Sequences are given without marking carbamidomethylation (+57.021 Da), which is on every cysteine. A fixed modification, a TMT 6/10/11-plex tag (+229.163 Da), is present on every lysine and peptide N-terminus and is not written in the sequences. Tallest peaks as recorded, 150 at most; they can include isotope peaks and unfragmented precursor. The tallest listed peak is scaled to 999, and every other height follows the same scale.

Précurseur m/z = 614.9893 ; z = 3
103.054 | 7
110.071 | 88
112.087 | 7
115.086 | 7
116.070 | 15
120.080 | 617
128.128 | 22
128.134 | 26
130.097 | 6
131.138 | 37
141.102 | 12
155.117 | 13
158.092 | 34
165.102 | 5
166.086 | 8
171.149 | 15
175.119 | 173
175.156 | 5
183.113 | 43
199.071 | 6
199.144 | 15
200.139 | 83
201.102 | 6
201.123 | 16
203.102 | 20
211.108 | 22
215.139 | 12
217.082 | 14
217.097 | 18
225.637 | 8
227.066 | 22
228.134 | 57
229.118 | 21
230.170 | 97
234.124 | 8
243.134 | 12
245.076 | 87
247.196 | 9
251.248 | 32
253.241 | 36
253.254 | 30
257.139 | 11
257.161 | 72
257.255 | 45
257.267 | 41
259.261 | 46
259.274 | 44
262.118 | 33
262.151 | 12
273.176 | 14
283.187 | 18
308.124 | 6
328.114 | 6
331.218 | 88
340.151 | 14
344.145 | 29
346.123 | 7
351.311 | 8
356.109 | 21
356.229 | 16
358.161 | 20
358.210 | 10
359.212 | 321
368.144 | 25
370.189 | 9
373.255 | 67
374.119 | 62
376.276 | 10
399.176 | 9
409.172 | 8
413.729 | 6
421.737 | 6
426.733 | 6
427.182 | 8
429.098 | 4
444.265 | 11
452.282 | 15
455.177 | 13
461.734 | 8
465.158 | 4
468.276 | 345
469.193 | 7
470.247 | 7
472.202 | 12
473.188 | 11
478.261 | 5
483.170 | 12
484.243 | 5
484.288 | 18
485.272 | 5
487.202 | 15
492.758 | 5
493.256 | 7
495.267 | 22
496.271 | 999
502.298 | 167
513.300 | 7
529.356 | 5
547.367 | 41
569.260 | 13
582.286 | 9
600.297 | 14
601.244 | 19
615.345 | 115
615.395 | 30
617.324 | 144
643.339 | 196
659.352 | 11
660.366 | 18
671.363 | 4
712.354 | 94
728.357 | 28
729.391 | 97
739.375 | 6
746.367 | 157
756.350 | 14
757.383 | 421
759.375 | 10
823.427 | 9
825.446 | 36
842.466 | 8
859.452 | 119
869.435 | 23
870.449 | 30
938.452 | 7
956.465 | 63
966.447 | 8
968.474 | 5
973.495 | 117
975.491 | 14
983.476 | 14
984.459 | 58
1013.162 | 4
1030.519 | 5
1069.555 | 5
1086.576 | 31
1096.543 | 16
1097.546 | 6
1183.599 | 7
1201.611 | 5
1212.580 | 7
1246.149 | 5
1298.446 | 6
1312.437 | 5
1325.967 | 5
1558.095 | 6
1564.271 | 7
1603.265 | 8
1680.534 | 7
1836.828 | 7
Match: EHFNINLEDEVVR
Probability: 0.99
Mods: only the fixed ones
Formula: C78[13C]4H128N21[15N]O26
Monoisotopic mass: 1841.9475 Da
Precursor mass error: -0.8 ppm
Intensity explained: 79%
Bonds covered: 11 of 12
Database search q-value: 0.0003
Species: Mytilus galloprovincialis
Precursor neutral mass: 1841.946 Da
Stretches of unproven order: none
Annotated peaks:
y1 175.119
y3 373.255
y4 502.298
y5 617.324
y6 746.367
y7 859.452
y8 973.495
y9 1086.576
b1 359.212
b2 496.271
b3 643.339
b4 757.383
b6^2 492.758
y1-NH3 158.092
y2-NH3 257.161
y3-NH3 356.229
y4-H2O 484.288
y4-NH3 485.272
y5-NH3 600.297
y6-H2O 728.357
y8-NH3 956.465
y9-NH3 1069.555
y10-NH3 1183.599
b2-H2O 478.261
b4-H2O 739.375
b4-H2O^2 370.189
b5-H2O^2 426.733
b6-NH3^2 484.243
a1 331.218
a2 468.276
a4 729.391
internal-VV-CO 171.149
internal-VV 199.144
internal-NI-CO 200.139
internal-EV-CO 201.123
internal-EV-H2O 211.108
internal-LE-CO 215.139
internal-ED-CO 217.082
internal-ED-H2O 227.066
internal-NI 228.134
internal-EV 229.118
internal-FN-CO 234.124
internal-LE 243.134
internal-ED 245.076
internal-FN 262.118
internal-LED-H2O 340.151
internal-DEV 344.145
internal-EDE-H2O 356.109
internal-LED 358.161
internal-EDE 374.119
internal-HFN 399.176
internal-NLED 472.202
internal-EDEV 473.188
internal-LEDE 487.202
immonium H 110.071
immonium R-NH3 112.087
immonium F 120.080
cleaved tag 230.170
reporter 128.128
reporter 128.134
reporter 131.138

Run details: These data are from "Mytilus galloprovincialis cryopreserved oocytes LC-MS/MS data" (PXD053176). The sample under study is from Mytilus galloprovincialis. Experimental condition: material: oocytes; multiplexed conditions: seawater control, DMSO 1.5 M, ethylene glycol 1.5 M, each cryoprotectant with flash freezing or monitored slow freezing; fraction: 3. Digestion was done with trypsin. Data acquired on LTQ Orbitrap Elite.